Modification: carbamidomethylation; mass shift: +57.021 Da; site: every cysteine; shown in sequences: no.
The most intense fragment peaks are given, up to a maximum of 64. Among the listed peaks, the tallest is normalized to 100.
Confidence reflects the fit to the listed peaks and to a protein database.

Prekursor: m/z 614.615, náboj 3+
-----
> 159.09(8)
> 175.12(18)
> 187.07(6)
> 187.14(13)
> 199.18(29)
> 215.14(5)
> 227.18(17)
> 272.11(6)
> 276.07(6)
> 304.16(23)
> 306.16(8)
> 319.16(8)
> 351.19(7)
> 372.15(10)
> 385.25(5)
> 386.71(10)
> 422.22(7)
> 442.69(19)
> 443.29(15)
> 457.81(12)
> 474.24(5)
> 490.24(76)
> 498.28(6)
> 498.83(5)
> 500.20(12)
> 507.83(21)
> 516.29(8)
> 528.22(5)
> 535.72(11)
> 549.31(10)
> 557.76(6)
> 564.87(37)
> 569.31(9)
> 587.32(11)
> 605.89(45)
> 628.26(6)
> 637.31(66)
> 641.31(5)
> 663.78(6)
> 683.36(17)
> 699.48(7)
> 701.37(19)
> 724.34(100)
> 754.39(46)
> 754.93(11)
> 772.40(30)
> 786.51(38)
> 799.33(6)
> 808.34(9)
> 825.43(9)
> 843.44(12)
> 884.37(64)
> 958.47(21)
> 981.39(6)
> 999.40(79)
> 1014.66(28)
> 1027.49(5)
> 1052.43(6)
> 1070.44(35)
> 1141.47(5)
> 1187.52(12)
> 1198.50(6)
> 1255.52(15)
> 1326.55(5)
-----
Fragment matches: 159.09 [W immonium]; 175.12 [y1]; 187.07 [internal AD]; 199.18 [a2]; 227.18 [b2]; 276.07 [internal DC]; 304.16 [y2]; 319.16 [y4(2+)]; 385.25 [b4]; 442.69 [y6(2+)]; 490.24 [y3]; 498.28 [b5-H2O]; 500.20 [y7(2+)]; 516.29 [b5]; 535.72 [y8(2+)]; 569.31 [b6-H2O]; 587.32 [b6]; 628.26 [y11(2+)]; 637.31 [y4]; 663.78 [y12(2+)]; 683.36 [b8-H2O]; 701.37 [b8]; 724.34 [y5]; 754.39 [b9-H2O]; 772.40 [b9]; 799.33 [y15-H2O(2+)]; 808.34 [y15(2+)]; 825.43 [b10-H2O]; 843.44 [b10]; 884.37 [y6]; 958.47 [b11]; 981.39 [y7-H2O]; 999.40 [y7]; 1052.43 [y8-H2O]; 1070.44 [y8]; 1141.47 [y9]; 1187.52 [b13-H2O]; 1198.50 [y10]; 1255.52 [y11]; 1326.55 [y12]
Match: LLGTMAGGAADCSFWER, probability 99%
Modified residues: only the fixed ones; Molecular formula: C79H120N22O25S2; Calculated mass: 1840.8236 Da; Intensity explained: 73%; Cleavages seen: 14 of 16; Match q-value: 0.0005; Taxon: Homo sapiens; Neutral mass: 1840.823 Da; Peptide ends: one end was not made by the enzyme; Order not fixed by the main ion series: G3-T4

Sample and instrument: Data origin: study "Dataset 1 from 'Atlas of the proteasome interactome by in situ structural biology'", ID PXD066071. The sample derives from Homo sapiens. Experimental condition: treatment: in situ SDA crosslinking with UV; fraction: SEC fraction 8. The peptides come from proteins digested with trypsin. The mass spectrometer was Orbitrap Eclipse.